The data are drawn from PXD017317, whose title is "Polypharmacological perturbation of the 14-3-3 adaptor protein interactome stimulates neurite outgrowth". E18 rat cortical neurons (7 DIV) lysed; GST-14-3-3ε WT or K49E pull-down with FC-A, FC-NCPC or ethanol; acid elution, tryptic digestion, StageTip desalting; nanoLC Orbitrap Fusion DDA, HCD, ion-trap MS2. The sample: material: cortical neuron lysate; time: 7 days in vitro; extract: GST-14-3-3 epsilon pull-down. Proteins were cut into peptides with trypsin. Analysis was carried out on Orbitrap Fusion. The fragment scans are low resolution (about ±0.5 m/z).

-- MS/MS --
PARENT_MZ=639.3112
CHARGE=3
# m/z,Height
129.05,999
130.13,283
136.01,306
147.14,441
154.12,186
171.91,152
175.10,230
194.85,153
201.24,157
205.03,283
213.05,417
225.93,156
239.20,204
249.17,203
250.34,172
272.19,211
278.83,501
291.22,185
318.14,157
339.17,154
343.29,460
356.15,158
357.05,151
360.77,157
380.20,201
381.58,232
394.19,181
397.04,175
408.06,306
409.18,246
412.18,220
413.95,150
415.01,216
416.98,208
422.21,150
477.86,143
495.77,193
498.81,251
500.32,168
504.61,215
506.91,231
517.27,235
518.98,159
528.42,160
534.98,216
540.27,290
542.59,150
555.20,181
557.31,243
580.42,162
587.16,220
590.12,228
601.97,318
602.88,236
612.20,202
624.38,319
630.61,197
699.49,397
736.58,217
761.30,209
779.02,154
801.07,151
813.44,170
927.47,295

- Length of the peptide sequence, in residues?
  It contains 18 residues.

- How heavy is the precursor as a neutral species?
  Subtract 1.00728 from the m/z and multiply the result by 3: 1914.912 Da.

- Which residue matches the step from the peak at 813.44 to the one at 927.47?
  Subtraction gives 114.03, which matches the residue mass of asparagine (N) (114.04).

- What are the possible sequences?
  KQDGKETMANNSGPDPVK (high)

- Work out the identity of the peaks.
  129.05 (b2 2+ or y1-H2O), 147.14 (y1), 239.20 (b2-H2O), 343.29 (y3), 394.19 (b7 2+), 412.18 (b4-NH3), 540.27 (b5-NH3), 555.20 (y5), 557.31 (b5), 699.49 (y7), 813.44 (y8), 927.47 (y9)

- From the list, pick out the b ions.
  b5 and b7.

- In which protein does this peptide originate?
  MAP7 domain-containing protein 1 (Map7d1, A0A8I5ZM56), residues 738 to 755.

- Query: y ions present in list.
  y1, y3, y5, y7, y8 and y9.